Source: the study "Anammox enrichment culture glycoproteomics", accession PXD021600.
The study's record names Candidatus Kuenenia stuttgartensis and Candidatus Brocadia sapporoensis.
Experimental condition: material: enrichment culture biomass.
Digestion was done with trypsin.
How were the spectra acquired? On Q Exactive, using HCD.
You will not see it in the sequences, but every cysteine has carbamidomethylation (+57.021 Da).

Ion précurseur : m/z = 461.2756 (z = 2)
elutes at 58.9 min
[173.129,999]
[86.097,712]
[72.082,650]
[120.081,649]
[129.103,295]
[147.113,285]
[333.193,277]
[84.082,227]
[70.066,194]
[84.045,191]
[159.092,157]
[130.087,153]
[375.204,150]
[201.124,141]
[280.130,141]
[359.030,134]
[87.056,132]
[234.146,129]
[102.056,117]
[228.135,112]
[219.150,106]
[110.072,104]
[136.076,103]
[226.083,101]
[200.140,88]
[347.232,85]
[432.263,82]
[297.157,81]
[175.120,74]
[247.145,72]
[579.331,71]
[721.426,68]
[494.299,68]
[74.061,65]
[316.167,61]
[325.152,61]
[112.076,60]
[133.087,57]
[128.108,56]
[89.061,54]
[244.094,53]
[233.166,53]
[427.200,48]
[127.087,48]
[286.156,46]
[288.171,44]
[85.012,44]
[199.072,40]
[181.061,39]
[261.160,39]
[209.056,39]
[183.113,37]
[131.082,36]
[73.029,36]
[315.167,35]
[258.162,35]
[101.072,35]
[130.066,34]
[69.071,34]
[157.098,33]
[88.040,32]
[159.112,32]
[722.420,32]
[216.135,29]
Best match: SINLFLSK
How sure: confident
Next best: none
Modifications: none
Precursor error: +3.8 ppm
Matched intensity: 55%
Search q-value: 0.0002
Neutral mass: 920.537 Da
Peaks accounted for: 84.082 immonium K-NH3, 86.097 immonium L/I, 87.056 immonium N, 120.081 immonium F, 129.103 y1-H2O, 130.087 y1-NH3, 147.113 y1, 173.129 a2, 183.113 b2-H2O, 200.140 IN-CO internal, 201.124 b2, 216.135 y2-H2O, 228.135 IN internal, 233.166 LF-CO internal, 234.146 y2, 261.160 LF internal, 297.157 b3-H2O, 315.167 b3, 347.232 y3, 375.204 NLF internal, 494.299 y4, 721.426 y6